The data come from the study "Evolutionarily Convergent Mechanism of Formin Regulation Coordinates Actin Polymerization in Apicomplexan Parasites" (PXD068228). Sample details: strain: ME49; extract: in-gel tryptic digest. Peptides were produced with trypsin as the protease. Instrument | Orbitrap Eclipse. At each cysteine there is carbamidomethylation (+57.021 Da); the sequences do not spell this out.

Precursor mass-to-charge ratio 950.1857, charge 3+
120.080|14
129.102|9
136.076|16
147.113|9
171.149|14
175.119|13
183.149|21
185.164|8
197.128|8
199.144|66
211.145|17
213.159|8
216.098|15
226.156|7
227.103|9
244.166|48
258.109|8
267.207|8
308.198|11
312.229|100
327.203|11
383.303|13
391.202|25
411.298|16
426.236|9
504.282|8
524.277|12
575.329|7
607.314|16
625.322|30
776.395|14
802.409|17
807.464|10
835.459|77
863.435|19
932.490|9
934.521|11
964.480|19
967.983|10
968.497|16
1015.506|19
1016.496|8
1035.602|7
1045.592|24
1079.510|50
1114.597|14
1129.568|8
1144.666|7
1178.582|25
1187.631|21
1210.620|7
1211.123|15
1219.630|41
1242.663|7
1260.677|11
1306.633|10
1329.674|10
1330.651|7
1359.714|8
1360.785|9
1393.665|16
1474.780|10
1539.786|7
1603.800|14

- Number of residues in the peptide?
  27 residues in total.

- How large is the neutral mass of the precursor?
  By the relation M = (m/z − 1.00728) × 3, M is 2847.535 Da.

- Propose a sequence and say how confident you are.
  #1 VVLVPPLSETPLPISQVDTSSNALM[+15.9949]PK - confident

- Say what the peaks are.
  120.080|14 n/a
129.102|9 y1-H2O
136.076|16 n/a
147.113|9 y1
171.149|14 a2
175.119|13 n/a
183.149|21 int. PL-CO
185.164|8 int. VL-CO
197.128|8 int. VP
199.144|66 b2
211.145|17 int. PL
213.159|8 int. VL
216.098|15 int. SQ
226.156|7 y2-H2O
227.103|9 n/a
244.166|48 y2
258.109|8 n/a
267.207|8 n/a
308.198|11 int. PPL
312.229|100 b3
327.203|11 y3-CH4SO
383.303|13 a4
391.202|25 y3
411.298|16 b4
426.236|9 int. PISQ
504.282|8 y4
524.277|12 n/a
575.329|7 y5
607.314|16 n/a
625.322|30 int. PPLSET
776.395|14 y7
802.409|17 y15^2
807.464|10 n/a
835.459|77 n/a
863.435|19 y8
932.490|9 n/a
934.521|11 n/a
964.480|19 y9
967.983|10 n/a
968.497|16 n/a
1015.506|19 y10-CH4SO
1016.496|8 n/a
1035.602|7 b10
1045.592|24 n/a
1079.510|50 y10
1114.597|14 n/a
1129.568|8 n/a
1144.666|7 n/a
1178.582|25 y11
1187.631|21 y23-CH4SO^2
1210.620|7 y23-H2O^2
1211.123|15 y23-NH3^2
1219.630|41 y23^2
1242.663|7 n/a
1260.677|11 n/a
1306.633|10 y12
1329.674|10 y13-CH4SO
1330.651|7 n/a
1359.714|8 n/a
1360.785|9 n/a
1393.665|16 y13
1474.780|10 n/a
1539.786|7 n/a
1603.800|14 y15

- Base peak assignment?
  The peak at m/z 312.229 is assigned to b3, which represents the first 3 residues (VVL), charge 1+.

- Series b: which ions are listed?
  b2, b3, b4 and b10.